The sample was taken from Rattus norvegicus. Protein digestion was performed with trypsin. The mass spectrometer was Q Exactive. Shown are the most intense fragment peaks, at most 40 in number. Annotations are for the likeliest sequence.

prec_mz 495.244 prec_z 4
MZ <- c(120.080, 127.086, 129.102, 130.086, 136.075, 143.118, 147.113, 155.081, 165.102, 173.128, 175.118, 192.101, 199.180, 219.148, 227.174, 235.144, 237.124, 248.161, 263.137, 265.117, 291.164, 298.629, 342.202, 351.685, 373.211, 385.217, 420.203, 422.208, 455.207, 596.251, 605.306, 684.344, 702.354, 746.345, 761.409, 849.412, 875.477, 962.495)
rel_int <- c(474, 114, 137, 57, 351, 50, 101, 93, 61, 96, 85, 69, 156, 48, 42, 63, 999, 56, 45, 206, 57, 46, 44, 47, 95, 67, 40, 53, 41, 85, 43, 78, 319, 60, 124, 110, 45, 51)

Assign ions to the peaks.
147.113 [y1 +K] | 248.161 [y2 +T] | 385.217 [y3 +H] | 605.306 [y5 +GY] | 702.354 [y6 +P] | 351.685 [y6 2+] | 849.412 [y7 +F] | 962.495 [y8 +L] | 265.117 [b2 +TY] | 129.102 [y1-H2O] | 130.086 [y1-NH3] | 684.344 [y6-H2O] | 237.124 [a2] | 127.086 [int GP-CO] | 155.081 [int GP] | 235.144 [int YV-CO] | 263.137 [int YV] | 596.251 [int PMTEH] | 120.080 [imm(F)] | 136.075 [imm(Y)]

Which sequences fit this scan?
TYVGPMTEHLFPGYHTK
Estimated confidence: confident

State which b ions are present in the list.
b2.

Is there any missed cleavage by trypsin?
No, none.

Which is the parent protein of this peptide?
Multifunctional procollagen lysine hydroxylase and glycosyltransferase LH3 (Plod3, Q5U367), residues 632 to 648.